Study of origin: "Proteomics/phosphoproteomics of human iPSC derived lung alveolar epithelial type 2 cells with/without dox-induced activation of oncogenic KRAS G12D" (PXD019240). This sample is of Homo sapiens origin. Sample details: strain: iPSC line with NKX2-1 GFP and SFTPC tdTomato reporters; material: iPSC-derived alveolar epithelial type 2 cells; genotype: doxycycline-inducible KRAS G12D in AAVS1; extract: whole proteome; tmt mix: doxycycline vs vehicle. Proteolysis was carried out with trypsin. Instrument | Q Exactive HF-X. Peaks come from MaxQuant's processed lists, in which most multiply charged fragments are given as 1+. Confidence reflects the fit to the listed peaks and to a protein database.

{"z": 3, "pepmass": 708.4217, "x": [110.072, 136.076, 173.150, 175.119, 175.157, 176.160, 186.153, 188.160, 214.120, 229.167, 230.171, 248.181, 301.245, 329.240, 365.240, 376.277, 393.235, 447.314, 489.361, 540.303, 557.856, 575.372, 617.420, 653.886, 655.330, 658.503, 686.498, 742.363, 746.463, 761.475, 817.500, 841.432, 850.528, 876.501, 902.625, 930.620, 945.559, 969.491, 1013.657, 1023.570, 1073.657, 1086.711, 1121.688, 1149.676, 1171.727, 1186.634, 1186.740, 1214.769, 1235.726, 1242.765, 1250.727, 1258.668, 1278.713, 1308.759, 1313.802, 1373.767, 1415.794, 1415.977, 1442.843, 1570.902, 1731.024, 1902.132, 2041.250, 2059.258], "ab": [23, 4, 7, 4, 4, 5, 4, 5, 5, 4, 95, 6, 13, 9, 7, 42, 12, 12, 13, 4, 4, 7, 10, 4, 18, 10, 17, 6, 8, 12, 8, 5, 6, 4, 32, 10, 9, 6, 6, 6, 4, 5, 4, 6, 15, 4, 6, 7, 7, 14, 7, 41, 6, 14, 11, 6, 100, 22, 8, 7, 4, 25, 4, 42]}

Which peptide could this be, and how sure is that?
(tmt)-VK(tmt)PFM(ox)TGAAEQIK(tmt)
Certainty: firm, 99%

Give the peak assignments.
230.171  tag ion
376.277  y1
902.625  a4
686.498  b2
1171.727  b7-CH4SO
1242.765  b8-CH4SO
301.245  a1
489.361  y2
1313.802  b9-CH4SO
930.620  b4
617.420  y3
658.503  a2
945.559  y7
329.240  b1
1442.843  b10-CH4SO
817.500  y5
746.463  y4
1570.902  b11-CH4SO
1235.726  b7
1013.657  b5-CH4SO
1373.767  y11-CH4SO
653.886  b8²⁺
1731.024  y12-CH4SO